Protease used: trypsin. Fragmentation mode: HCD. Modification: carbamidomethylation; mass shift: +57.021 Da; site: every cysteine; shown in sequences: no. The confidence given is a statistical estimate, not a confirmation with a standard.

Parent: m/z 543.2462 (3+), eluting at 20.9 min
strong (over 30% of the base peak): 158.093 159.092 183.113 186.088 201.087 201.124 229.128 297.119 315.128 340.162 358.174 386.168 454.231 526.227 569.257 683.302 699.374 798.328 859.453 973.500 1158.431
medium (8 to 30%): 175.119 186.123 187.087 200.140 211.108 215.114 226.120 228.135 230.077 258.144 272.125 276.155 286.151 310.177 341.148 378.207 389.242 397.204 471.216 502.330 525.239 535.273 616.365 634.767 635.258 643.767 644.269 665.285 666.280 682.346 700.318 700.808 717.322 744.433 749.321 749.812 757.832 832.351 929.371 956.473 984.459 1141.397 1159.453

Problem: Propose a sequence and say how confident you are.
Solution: LDLKDNMDNN(deam)GSYK (0.99)

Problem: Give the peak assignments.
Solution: 201.124 [a2], 211.108 [b2-H2O], 310.177 [y2], 358.174 [internal-KDN], 397.204 [y3], 454.231 [y4], 569.257 [y5], 634.767 [y11-H2O²⁺], 635.258 [y11-NH3²⁺], 643.767 [y11²⁺], 644.269 [y11²⁺ M+1], 665.285 [y6-H2O], 666.280 [y6-NH3], 682.346 [b6-NH3], 683.302 [y6], 699.374 [b6], 700.318 [y12²⁺], 749.321 [y13-NH3²⁺], 757.832 [y13²⁺], 798.328 [y7], 929.371 [y8], 1141.397 [y10-NH3], 1158.431 [y10]

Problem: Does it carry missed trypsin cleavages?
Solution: Yes, 1; the enzyme did not cut after K4.

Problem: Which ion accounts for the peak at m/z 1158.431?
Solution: The peak at m/z 1158.431 is y10: the last 10 residues (DNMDNNGSYK), charge 1+.

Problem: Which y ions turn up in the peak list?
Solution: y2, y3, y4, y5, y6, y7, y8, y10, y11, y12 and y13.

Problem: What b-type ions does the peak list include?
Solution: b6.